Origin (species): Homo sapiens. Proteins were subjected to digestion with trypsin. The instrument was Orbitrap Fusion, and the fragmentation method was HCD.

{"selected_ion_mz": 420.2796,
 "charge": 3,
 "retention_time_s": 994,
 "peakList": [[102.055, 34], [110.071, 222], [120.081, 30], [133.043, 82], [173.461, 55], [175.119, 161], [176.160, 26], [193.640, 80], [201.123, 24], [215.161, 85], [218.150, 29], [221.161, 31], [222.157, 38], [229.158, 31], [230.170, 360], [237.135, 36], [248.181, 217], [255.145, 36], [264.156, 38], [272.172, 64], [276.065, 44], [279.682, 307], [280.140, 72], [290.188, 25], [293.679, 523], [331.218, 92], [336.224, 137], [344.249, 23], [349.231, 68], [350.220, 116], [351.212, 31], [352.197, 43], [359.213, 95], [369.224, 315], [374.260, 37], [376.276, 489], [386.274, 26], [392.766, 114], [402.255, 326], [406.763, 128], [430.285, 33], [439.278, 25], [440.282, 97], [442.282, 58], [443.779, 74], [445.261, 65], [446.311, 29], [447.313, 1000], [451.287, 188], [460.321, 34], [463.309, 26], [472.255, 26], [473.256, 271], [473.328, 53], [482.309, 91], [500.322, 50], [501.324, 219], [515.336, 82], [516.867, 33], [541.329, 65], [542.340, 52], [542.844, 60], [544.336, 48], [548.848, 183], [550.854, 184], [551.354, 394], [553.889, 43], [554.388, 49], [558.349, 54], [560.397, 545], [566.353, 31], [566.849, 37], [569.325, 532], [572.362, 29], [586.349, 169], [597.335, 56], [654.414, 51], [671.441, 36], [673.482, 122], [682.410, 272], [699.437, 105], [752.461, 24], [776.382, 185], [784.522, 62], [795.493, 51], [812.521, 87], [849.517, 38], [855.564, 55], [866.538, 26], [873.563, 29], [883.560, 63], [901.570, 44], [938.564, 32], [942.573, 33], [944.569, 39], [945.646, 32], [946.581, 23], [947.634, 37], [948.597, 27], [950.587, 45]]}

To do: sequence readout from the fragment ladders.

Precursor: m/z 420.2796; charge: 3+; neutral mass: 1257.817 Da.

Stepping through the y ions from the C-terminus, beginning from water plus a proton (19.018):
y1 376.276: +357.258 = K(+229.16)
y2 447.313: +71.037 = A
y3 560.397: +113.084 = L/I
y4 673.482: +113.085 = L/I
y6 873.563: +200.081 = tentatively A + E, order unknown
MH+ - last y ion: 385.26 = R with the terminal +229.16

With a proton (1.007) as the starting point, the b ladder from the N-terminus reads:
b1 386.274: +385.267 = R with the terminal +229.16
b3 586.349: +200.075 = tentatively A + E, order unknown
b4 699.437: +113.088 = L/I
b5 812.521: +113.084 = L/I
b6 883.560: +71.039 = A
The last b ion falls 357.25 short of MH+ minus water, which corresponds to K(+229.16)

Combined: (tmt)-R[200.075]LLAK(tmt). These steps give only the mass of each gap. Read L as L or I.

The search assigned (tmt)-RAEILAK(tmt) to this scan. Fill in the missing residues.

AE accounts for the 200.075 gap (calc. 200.080).
The peptide's calculated mass is 1257.817 Da.

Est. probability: 0.99
Annotated peaks: 102.055 Imm-E; 193.640 b1++; 229.158 b2++; 230.170 tag ion; 293.679 b3++; 350.220 b4++; 376.276 y1; 386.274 b1; 406.763 b5++; 430.285 y2-NH3; 440.282 b2-NH3; 442.282 b6++; 447.313 y2; 560.397 y3; 569.325 b3-NH3; 586.349 b3; 671.441 a4; 673.482 y4; 682.410 b4-NH3; 699.437 b4; 784.522 a5; 795.493 b5-NH3; 812.521 b5; 855.564 a6; 866.538 b6-NH3; 873.563 y6; 883.560 b6